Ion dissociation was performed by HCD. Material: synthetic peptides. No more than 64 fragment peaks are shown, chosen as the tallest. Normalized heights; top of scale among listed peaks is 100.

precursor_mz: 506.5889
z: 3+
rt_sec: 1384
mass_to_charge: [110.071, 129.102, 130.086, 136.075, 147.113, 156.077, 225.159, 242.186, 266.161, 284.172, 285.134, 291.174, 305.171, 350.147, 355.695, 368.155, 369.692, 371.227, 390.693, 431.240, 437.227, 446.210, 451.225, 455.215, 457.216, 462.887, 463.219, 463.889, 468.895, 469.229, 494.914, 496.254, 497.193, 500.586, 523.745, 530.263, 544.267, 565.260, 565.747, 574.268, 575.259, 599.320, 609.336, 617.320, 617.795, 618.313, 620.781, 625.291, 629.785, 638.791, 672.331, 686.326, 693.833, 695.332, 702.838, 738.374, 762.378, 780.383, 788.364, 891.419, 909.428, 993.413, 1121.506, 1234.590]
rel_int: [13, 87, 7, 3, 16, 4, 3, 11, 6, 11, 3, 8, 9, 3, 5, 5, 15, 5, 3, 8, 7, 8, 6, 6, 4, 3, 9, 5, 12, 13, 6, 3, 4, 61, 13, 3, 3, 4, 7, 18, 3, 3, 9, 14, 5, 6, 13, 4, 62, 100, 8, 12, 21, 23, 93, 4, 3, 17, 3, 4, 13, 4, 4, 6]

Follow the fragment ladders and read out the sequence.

Converting the precursor at m/z 506.5889 (3+) to neutral mass gives 1516.745 Da.

The y-ion series, read from the C-terminus, with a start of 19.018 (water plus a proton):
y1 147.113: +128.095 = K
y2 284.172: +137.059 = H
y3 431.240: +147.068 = F
y4 617.320: +186.080 = W
y5 780.383: +163.063 = Y
y6 909.428: +129.045 = E
Between the last y ion and the whole peptide (MH+): 608.32 = unidentified residues

b ions read from the N-terminal end; the starting point is a proton (1.007):
b2 242.186: +241.179 = a gap, perhaps K + L/I
b3 371.227: +129.041 = E
b5 609.336: +238.109 = a gap, perhaps H + T
b6 738.374: +129.038 = E
b 1234.590: +496.216 = unidentified residues
From the last b ion to the whole peptide (MH+ - H2O): 265.15 = a gap, perhaps H + K

Partial sequence: <241.179>E<238.109>EYWFHK.

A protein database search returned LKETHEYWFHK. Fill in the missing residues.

LK accounts for the 241.179 gap (calc. 241.179).
TH accounts for the 238.109 gap (calc. 238.107).
Total: 1516.746 Da calculated, 1516.745 Da from the precursor.

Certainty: almost certain, 99%
Peaks accounted for: imm H at 110.071 | y1-H2O at 129.102 | y1-NH3 at 130.086 | imm Y at 136.075 | y1 at 147.113 | b2-NH3 at 225.159 | b2 at 242.186 | y2-H2O at 266.161 | y2 at 284.172 | int(FH) at 285.134 | b5^2+ at 305.171 | int(ETH-H2O) at 350.147 | int(ETH) at 368.155 | b6^2+ at 369.692 | b3 at 371.227 | y5^2+ at 390.693 | y3 at 431.240 | y6-H2O^2+ at 446.210 | b7^2+ at 451.225 | y6^2+ at 455.215 | y10^3+ at 468.895 | y10^3+ isotope at 469.229 | int(KETH) at 496.254 | parent-H2O^3+ at 500.586 | y7^2+ at 523.745 | b8^2+ at 544.267 | y8-H2O^2+ at 565.260 | y8^2+ at 574.268 | b5 at 609.336 | y4 at 617.320 | b9^2+ at 617.795 | y9-H2O^2+ at 629.785 | y9^2+ at 638.791 | b10^2+ at 686.326 | y10-H2O^2+ at 693.833 | y10^2+ at 702.838 | b6 at 738.374 | y5 at 780.383 | y6-H2O at 891.419 | y6 at 909.428 | b9 at 1234.590